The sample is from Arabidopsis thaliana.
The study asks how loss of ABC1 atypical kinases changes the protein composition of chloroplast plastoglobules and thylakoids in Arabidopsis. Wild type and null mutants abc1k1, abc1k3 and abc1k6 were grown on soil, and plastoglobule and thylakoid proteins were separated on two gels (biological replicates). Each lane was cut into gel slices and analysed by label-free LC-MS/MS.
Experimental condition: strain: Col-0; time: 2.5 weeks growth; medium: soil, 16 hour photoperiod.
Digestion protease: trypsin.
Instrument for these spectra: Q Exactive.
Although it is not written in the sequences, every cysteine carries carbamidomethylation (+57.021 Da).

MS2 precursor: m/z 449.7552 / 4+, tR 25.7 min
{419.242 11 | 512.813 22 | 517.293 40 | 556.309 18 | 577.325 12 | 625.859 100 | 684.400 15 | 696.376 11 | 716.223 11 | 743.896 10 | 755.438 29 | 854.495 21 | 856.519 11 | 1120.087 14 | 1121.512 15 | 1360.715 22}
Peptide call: FVNGKPEGIVAKHIMR, 0.99
Formula: C81H134N24O20S
Precursor mass error: -0.6 ppm
Bond coverage: 9 of 15
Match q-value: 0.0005
Precursor neutral mass: 1794.992 Da
Order not fixed by the main ion series: F1-V2, N3-K5, G8-I9, I14-R16
Peak labels:
* 625.859 = y(11) 2+
* 517.293 = y(14) 3+
* 755.438 = y(6)
* 1360.715 = b(13)-NH3
* 512.813 = y(9) 2+
* 854.495 = y(7)
* 556.309 = y(4)
* 684.400 = y(5)
* 577.325 = y(10) 2+
* 419.242 = y(3)